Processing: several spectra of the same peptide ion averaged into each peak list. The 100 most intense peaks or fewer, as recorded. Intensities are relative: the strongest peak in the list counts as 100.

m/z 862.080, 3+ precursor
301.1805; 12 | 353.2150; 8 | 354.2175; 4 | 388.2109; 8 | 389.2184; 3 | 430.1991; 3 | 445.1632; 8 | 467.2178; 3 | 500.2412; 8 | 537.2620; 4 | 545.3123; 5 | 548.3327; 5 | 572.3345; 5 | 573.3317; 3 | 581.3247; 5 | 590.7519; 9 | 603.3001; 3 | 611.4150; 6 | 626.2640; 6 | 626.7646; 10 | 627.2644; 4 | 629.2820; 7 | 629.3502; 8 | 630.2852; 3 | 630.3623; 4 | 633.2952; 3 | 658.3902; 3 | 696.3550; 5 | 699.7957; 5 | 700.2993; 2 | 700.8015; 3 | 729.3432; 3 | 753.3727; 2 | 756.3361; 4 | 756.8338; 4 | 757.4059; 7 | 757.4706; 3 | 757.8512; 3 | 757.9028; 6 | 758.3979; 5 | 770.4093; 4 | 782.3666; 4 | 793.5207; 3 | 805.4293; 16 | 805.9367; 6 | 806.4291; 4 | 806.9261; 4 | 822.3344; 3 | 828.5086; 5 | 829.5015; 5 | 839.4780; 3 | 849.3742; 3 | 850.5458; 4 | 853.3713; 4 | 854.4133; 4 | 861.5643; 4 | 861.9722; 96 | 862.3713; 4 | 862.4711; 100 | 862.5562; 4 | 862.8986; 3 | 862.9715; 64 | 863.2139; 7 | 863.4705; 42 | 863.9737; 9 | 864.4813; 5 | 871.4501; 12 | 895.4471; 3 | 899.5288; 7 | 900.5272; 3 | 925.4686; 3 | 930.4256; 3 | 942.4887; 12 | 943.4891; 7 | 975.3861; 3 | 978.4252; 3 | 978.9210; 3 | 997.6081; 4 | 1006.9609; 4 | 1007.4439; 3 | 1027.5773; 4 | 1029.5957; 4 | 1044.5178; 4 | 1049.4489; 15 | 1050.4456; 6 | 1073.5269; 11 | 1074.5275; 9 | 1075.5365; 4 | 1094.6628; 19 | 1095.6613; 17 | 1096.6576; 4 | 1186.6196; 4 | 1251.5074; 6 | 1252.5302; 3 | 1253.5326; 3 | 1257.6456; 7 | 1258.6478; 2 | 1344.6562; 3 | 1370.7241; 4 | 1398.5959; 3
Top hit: YIGPTAMDAEMAFLMANQGLASPGK (0.99)
Formula: C113H178N28O35S3; Explained intensity: 20%; Bond coverage: 13 of 24; Order not fixed by the main ion series: Y1-A6, M7-D8, A9-E10, M11-A12, L20-A21, P23-K25
Annotated peaks: 301.1805 y3, 388.2109 y4, 389.2184 y4 M+1, 430.1991 int LMAN, 537.2620 y11++, 572.3345 y6, 573.3317 y6 M+1, 603.3001 b6, 629.3502 y7, 630.3623 y7 M+1, 757.4059 y8, 849.3742 b8, 854.4133 y9-NH3, 871.4501 y9, 925.4686 y10-NH3, 942.4887 y10, 943.4891 y10 M+1, 1049.4489 b10, 1050.4456 b10 M+1, 1073.5269 y11, 1074.5275 y11 M+1, 1075.5365 y11 M+2, 1186.6196 y12, 1251.5074 b12, 1252.5302 b12 M+1, 1253.5326 b12 M+2, 1398.5959 b13

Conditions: The sample under study is from Zea mays. Ion dissociation was performed by CID.